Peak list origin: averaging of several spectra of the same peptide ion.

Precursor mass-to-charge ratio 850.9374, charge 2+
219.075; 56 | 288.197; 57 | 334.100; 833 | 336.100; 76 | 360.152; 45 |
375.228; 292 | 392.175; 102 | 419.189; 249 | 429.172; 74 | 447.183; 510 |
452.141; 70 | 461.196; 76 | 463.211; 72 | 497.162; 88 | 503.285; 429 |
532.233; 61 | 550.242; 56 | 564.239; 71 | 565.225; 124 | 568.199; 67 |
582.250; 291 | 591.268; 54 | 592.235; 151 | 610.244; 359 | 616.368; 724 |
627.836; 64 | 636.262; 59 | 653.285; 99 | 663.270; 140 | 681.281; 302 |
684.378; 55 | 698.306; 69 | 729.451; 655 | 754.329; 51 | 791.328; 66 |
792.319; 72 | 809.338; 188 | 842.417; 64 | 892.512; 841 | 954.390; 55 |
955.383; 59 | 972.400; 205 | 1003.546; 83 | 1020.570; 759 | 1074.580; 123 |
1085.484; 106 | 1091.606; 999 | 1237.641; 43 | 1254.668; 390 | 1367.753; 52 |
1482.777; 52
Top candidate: SMDLYAQYILQSLR
Certainty: 99%
Other possibilities: n/a
Modifications: none
Formula: C76H121N19O23S
Theoretical neutral mass: 1699.8603 Da
Matched intensity: 91%
Residues whose order the peaks leave open: S1-M2, L13-R14
Peak assignments: 219.075 = b2; 288.197 = y2; 334.100 = b3; 360.152 = internal MDL; 375.228 = y3; 392.175 = internal DLY; 419.189 = a4; 429.172 = b4-H2O; 447.183 = b4; 463.211 = internal DLYA; 503.285 = y4; 582.250 = a5; 592.235 = b5-H2O; 610.244 = b5; 616.368 = y5; 627.836 = y10 2+; 653.285 = a6; 663.270 = b6-H2O; 681.281 = b6; 684.378 = y11 2+; 729.451 = y6; 791.328 = b7-H2O; 792.319 = b7-NH3; 809.338 = b7; 842.417 = parent-NH3 2+; 892.512 = y7; 954.390 = b8-H2O; 955.383 = b8-NH3; 972.400 = b8; 1003.546 = y8-NH3; 1020.570 = y8; 1074.580 = y9-NH3; 1085.484 = b9; 1091.606 = y9; 1237.641 = y10-NH3; 1254.668 = y10; 1367.753 = y11; 1482.777 = y12

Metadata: Species of origin: Zea mays. MS2 fragmentation method: CID.